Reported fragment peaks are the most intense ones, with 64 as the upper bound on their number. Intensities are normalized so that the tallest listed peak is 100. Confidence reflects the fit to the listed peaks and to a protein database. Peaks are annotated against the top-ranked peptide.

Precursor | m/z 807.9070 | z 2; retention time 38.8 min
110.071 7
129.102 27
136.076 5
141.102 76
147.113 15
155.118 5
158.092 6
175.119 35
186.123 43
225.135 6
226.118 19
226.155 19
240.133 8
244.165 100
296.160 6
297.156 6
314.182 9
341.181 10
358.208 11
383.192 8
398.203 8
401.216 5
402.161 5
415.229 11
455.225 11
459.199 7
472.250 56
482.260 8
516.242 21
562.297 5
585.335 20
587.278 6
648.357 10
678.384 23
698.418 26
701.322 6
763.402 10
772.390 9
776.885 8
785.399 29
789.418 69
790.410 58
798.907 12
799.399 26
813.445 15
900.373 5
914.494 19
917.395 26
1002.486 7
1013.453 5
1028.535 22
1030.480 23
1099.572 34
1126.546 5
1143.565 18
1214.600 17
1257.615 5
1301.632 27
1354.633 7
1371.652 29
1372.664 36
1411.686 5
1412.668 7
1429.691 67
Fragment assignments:
129.10  y1-H2O
147.11  y1
186.12  b1
225.14  b2-H2O
226.12  b2-NH3
226.16  y2-H2O
244.17  y2
297.16  b3-NH3
314.18  b3
341.18  y3-NH3
358.21  y3
398.20  y4-NH3
401.22  b4
402.16  internal-DANT
415.23  y4
455.23  y5-NH3
459.20  b9++
472.25  y5
516.24  b5
585.34  y6
587.28  b6
698.42  y7
701.32  b7
798.91  precursor-H2O++
799.40  precursor-NH3++
813.45  y8
900.37  b9-NH3
914.49  y9
917.40  b9
1002.49  a10
1013.45  b10-NH3
1028.54  y10
1030.48  b10
1099.57  y11
1126.55  b11-NH3
1143.57  b11
1214.60  y12
1257.62  b13
1301.63  y13
1354.63  b14-NH3
1371.65  b14
1372.66  y14
1411.69  y15-H2O
1412.67  y15-NH3
1429.69  y15
Sequence: [Carbamidomethyl]-KGASDANTDLIGGNPK - strong
Intensity explained: 69%; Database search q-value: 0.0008; Precursor neutral mass: 1613.799 Da

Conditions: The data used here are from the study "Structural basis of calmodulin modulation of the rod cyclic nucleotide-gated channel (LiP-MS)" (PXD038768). The sample under study is from Bos taurus. Recorded for this sample: material: rod outer segment membranes. Protease for the digest: trypsin. Instrument and fragmentation method: Orbitrap Exploris 480, HCD.